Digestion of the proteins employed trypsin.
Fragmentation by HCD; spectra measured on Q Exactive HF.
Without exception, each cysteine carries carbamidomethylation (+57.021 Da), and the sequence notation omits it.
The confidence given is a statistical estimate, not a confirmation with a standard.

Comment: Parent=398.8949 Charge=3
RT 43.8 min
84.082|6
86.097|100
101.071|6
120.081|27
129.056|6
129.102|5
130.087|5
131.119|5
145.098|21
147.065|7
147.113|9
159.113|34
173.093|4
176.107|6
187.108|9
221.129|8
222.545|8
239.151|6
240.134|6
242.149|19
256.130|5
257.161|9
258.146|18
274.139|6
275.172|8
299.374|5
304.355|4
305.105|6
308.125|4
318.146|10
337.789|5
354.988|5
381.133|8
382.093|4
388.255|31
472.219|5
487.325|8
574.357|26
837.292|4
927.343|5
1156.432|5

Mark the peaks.
84.08	immonium K-NH3
86.10	immonium L/I
101.07	immonium Q
120.08	immonium F
129.10	y1-H2O
130.09	y1-NH3
145.10	a2
147.11	y1
159.11	internal SV-CO
173.09	b2
187.11	internal SV
242.15	internal LQ
256.13	b3-H2O
257.16	y2-H2O
258.15	y2-NH3
274.14	b3
275.17	y2
388.26	y3
487.33	y4
574.36	y5

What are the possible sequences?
{"TATFSISVLQK": 0.99}